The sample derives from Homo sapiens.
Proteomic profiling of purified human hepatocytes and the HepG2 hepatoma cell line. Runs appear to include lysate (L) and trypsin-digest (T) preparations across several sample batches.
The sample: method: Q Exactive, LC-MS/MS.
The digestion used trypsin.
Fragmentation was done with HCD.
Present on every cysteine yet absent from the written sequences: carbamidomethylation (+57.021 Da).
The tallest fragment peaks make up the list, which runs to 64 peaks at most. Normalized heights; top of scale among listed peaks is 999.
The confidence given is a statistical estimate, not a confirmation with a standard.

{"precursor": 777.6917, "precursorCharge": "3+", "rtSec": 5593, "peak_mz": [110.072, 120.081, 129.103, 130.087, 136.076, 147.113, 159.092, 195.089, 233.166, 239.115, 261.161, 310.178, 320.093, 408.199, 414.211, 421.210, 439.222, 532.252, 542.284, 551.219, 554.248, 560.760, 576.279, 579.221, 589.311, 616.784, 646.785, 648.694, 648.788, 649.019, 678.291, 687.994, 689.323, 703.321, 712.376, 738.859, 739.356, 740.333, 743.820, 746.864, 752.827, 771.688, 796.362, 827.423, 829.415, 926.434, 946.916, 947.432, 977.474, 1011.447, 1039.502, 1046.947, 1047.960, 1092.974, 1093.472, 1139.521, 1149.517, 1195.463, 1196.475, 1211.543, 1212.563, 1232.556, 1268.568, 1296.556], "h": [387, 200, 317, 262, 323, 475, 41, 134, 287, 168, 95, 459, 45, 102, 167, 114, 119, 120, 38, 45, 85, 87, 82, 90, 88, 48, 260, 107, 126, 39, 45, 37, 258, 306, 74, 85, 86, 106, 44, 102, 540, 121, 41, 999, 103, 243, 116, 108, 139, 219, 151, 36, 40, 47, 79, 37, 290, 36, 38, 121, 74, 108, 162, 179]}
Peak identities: 147.113: y1 | 310.178: y2 | 439.222: y3 | 554.248: y4 | 740.333: y5 | 926.434: y7 | 532.252: y8 2+ | 560.760: y9 2+ | 646.785: y11 2+ | 752.827: y13 2+ | 239.115: b2 | 542.284: b4 | 827.423: b7 | 414.211: b7 2+ | 1039.502: b9 | 1211.543: b11 | 1268.568: b12 | 703.321: b13 2+ | 796.362: b15 2+ | 946.916: b17 2+ | 1011.447: b18 2+ | 1092.974: b19 2+ | 129.103: y1-H2O | 130.087: y1-NH3 | 421.210: y3-H2O | 743.820: y13-H2O 2+ | 771.688: p-H2O 3+ | 195.089: internal-GH | 579.221: internal-PDGDGH | 110.072: imm H | 120.081: imm F | 136.076: imm Y | 159.092: imm W | 1093.472: b19 2+ isotope
Leading candidate: THFRAVDPDGDGHVSWDEYK
Chance of being right: 99%
Lower-ranked matches: none in contention
Chemical formula: C103H143N29O34
Precursor mass error: +7.7 ppm
Share of listed intensity explained: 71%
Cleavages seen: 12 of 19
Protein match: 45 kDa calcium-binding protein (SDF4, Q9BRK5)
Protein's organism: Homo sapiens